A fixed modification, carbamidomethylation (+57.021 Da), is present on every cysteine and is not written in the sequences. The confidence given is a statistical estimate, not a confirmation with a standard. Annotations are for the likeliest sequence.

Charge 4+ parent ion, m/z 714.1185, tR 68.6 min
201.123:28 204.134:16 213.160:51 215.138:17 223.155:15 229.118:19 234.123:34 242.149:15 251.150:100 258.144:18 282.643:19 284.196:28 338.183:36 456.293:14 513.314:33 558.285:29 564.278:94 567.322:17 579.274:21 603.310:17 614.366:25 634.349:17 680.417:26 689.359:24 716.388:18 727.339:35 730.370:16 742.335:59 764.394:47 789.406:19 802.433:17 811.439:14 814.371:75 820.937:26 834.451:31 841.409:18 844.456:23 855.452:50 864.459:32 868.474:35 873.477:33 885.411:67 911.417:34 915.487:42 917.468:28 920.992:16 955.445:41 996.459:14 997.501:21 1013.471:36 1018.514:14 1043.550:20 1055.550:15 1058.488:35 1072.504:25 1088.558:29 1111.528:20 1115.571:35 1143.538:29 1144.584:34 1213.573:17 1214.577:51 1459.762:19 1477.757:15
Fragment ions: y2 = 338.183 | y4 = 564.278 | y4^2 = 282.643 | y5 = 727.339 | y6 = 814.371 | y7 = 885.411 | y8 = 1013.471 | y10 = 1213.573 | b2 = 251.150 | b14^2 = 764.394 | b15^2 = 820.937 | b16^2 = 864.459 | b17^2 = 920.992 | y16-NH3^2 = 917.468 | b5-H2O^2 = 258.144 | b16-H2O^2 = 855.452 | b20-NH3^2 = 1055.550 | a2 = 223.155
Ranking:
- LHPQGEEVIRPGDVLSLQASYPEYR (0.90)
Mods: none
Calculated mass: 2852.4457 Da
Explained intensity: 38%
Cleavages seen: 10 of 24
Order taken from the database: L1-H2, P3-V14, P22-E23, Y24-R25

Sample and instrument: The sample was taken from Myxococcus xanthus DK 1622. Experimental condition: strain: DK1622 derivative. Digestion was done with trypsin. MS used: Q Exactive.